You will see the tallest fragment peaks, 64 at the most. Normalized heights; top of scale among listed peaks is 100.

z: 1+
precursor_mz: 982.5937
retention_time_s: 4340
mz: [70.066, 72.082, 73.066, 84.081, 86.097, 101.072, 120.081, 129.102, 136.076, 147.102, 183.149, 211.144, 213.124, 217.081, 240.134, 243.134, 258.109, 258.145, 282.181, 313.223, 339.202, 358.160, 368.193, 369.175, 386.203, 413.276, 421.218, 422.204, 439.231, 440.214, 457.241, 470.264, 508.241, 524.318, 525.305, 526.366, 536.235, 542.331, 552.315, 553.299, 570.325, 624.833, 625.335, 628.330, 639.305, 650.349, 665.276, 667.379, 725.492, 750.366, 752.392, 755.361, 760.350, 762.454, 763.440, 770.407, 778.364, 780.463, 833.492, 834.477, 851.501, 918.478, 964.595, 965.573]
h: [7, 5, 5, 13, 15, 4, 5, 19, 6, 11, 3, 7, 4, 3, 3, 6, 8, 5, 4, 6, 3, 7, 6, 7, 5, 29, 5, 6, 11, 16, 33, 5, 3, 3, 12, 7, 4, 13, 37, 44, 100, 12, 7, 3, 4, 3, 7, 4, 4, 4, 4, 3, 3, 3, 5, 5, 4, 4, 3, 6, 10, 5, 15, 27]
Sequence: QEKAIPLAL - 0.99
PTMs: none | Precursor error: +0.6 ppm | Matched intensity: 69% | Cleavages seen: 7 of 8 | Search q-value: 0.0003 | Organism: Homo sapiens | Measured neutral mass: 981.586 Da | Stretches of unproven order: Q1-E2
Labelled peaks: 413.276 is y4+; 526.366 is y5+ +I; 725.492 is y7+ +KA; 258.109 is b2+ +QE; 386.203 is b3+ +K; 457.241 is b4+ +A; 570.325 is b5+ +I; 667.379 is b6+ +P; 780.463 is b7+ +L; 851.501 is b8+ +A; 439.231 is b4-H2O+; 440.214 is b4-NH3+; 552.315 is b5-H2O+; 553.299 is b5-NH3+; 650.349 is b6-NH3+; 762.454 is b7-H2O+; 763.440 is b7-NH3+; 833.492 is b8-H2O+; 834.477 is b8-NH3+; 101.072 is a1+; 542.331 is a5+; 965.573 is p-NH3+; 183.149 is int. IP-CO; 211.144 is int. IP; 240.134 is int. EK-H2O; 258.145 is int. EK; 282.181 is int. AIP; 313.223 is int. KAI; 70.066 is imm. P; 84.081 is imm. K-NH3; 86.097 is imm. L/I

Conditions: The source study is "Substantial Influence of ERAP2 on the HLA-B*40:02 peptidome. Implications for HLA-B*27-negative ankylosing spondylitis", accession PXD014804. Sample organism: Homo sapiens. Conditions of this sample: strain: HMy2.C1R transfected with HLA-B*40:02; material: B lymphoblastoid cells; extract: HLA class I-bound peptides (W6/32 immunoaffinity, acid elution). Data were acquired on peptides that had not been treated with a protease. The fragmentation method was HCD, and the measurements were made on Q Exactive.